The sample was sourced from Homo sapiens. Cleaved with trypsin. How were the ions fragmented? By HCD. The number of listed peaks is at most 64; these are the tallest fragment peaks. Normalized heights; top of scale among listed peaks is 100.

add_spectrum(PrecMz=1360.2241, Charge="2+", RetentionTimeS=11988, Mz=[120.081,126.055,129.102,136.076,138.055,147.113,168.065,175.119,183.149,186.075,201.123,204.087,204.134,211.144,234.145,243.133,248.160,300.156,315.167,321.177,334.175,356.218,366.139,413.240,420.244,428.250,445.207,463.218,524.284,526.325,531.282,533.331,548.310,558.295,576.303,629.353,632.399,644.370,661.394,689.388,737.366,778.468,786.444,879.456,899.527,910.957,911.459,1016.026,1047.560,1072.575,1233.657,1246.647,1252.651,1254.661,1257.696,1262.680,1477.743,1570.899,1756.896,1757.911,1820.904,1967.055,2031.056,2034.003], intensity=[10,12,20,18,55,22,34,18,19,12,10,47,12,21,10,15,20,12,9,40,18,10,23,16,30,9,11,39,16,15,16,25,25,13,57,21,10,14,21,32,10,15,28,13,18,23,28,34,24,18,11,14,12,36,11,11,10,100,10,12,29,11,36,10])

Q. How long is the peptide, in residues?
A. 26 residues long.

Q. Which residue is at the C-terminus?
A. K = lysine.

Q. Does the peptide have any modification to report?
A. Yes, report oxidation on M11.

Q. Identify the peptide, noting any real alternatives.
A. YGIEILPLPVM(ox)GGQSQSSDVVIVSSK (0.99)

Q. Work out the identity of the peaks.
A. 147.11 (y1); 234.15 (y2); 321.18 (y3); 420.24 (y4); 533.33 (y5); 632.40 (y6); 1477.74 (y15); 1820.90 (y18); 910.96 (y18^2+); 2031.06 (y20); 1016.03 (y20^2+); 1072.58 (y21^2+); 334.18 (b3); 463.22 (b4); 576.30 (b5); 689.39 (b6); 786.44 (b7); 899.53 (b8); 129.10 (y1-18); 1967.06 (y20-64); 445.21 (b4-18); 558.30 (b5-18); 548.31 (a5); 661.39 (a6); 300.16 (internal-GIE); 356.22 (internal-IEI); 413.24 (internal-GIEI); 136.08 (imm. Y); 911.46 (y18^2+ 13C)

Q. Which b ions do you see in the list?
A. b3, b4, b5, b6, b7 and b8.

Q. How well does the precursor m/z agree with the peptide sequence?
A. +6.9 ppm, based on a calculated m/z of 1360.2148.

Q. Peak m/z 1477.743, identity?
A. The ion y15 gives the peak at m/z 1477.743; it corresponds to the last 15 residues (GGQSQSSDVVIVSSK), charge 1+.

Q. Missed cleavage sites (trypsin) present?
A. Zero.